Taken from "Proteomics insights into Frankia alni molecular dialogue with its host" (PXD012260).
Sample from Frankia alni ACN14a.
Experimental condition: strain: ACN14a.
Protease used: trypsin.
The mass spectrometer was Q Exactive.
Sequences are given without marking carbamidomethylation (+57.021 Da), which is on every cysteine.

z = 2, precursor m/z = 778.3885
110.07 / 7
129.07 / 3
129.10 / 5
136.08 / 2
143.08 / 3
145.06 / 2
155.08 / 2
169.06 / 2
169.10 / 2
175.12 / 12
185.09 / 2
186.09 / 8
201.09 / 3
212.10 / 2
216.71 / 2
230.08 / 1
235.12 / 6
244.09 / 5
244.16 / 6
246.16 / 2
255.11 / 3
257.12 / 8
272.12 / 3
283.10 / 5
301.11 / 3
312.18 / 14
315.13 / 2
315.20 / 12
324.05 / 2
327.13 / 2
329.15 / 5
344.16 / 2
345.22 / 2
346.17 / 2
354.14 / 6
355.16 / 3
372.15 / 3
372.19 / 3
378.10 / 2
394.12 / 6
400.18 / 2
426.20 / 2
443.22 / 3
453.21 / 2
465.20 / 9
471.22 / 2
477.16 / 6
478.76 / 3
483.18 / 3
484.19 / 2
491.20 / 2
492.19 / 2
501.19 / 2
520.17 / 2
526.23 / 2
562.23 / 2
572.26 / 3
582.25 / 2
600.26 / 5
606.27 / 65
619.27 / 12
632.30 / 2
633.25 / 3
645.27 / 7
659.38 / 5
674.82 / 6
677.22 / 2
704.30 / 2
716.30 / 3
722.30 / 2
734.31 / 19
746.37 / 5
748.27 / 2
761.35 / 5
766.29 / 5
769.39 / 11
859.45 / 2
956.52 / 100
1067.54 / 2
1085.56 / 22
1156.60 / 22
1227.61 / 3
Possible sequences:
1. VGDGAAEPAENTVVAR (0.99)
Monoisotopic mass: 1554.7638 Da | Precursor error: -0.9 ppm | Intensity explained: 46% | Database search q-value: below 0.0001 | Protein: Lysine--tRNA ligase (lysS, Q0RPT6) | Protein's organism: Frankia alni | Residues whose order the peaks leave open: V1-D3, A9-E10, N11-V13
Annotated peaks: 956.52 is y9, 1156.60 is y11, 1085.56 is y10, 175.12 is y1, 769.39 is parent-H2O++, 659.38 is y6, 600.26 is b7, 244.09 is int EN, 129.10 is a2, 329.15 is b4, 301.11 is int GDGA, 478.76 is y9++, 272.12 is b3, 201.09 is int AE, 443.22 is a6, 143.08 is int AA, 572.26 is a7, 1227.61 is y12, 129.07 is int GA, 582.25 is b7-H2O, 859.45 is y8, 345.22 is y3, 1067.54 is y10-H2O, 471.22 is b6, 453.21 is b6-H2O, 400.18 is b5, 246.16 is y2, 315.13 is int AEN, 169.10 is int PA, 230.08 is int GDG